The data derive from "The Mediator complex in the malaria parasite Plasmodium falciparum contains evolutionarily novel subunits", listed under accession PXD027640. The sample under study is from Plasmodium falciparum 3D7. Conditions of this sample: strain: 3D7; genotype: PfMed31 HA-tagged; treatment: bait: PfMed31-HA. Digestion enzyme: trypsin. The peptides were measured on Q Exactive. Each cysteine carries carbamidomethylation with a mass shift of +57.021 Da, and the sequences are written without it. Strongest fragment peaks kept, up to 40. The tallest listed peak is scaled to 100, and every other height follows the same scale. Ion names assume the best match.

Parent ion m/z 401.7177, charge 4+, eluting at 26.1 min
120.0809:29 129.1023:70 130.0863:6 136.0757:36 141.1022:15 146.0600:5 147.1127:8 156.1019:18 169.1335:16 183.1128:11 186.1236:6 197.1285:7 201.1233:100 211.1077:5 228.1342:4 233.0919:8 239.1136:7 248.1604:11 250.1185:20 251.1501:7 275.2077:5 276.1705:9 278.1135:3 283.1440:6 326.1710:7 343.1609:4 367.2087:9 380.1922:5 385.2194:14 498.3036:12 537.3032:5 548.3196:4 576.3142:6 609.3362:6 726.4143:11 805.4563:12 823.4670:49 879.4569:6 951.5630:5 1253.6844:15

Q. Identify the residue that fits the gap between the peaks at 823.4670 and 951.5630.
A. Between the peaks lies a gap of 128.0960, matching lysine (K), for which the residue mass is 128.0950.

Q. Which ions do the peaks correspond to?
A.
y1 +K: 147.1127
y2 +T: 248.1604
y3 +H: 385.2194
y4 +L: 498.3036
y6 +VE: 726.4143
y7 +P: 823.4670
y8 +K: 951.5630
b3 +DIN: 343.1609
y1-H2O: 129.1023
y1-NH3: 130.0863
y3-H2O: 367.2087
y5-H2O: 609.3362
y7-H2O: 805.4563
b2-H2O: 211.1077
a2: 201.1233
int(PV-CO): 169.1335
int(PV): 197.1285
int(IN): 228.1342
int(HT): 239.1136
int(NY-CO): 250.1185
int(LH): 251.1501
int(FK): 276.1705
int(NY): 278.1135
int(PVE): 326.1710
int(ELH): 380.1922
int(PVELH): 576.3142
immonium F: 120.0809
immonium Y: 136.0757

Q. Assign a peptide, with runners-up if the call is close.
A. DINYFKPVELHTK, 99%

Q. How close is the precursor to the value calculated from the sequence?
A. Theoretical m/z = 401.7174, thus error = +0.7 ppm.

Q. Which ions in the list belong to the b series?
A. b3.

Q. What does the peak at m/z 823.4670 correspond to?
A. m/z 823.4670 is y7: the last 7 residues (PVELHTK), charge 1+.

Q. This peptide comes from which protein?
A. Ribosome biogenesis protein TSR1, putative (PF3D7_1451900, Q8IKV7), residues 943 to 955.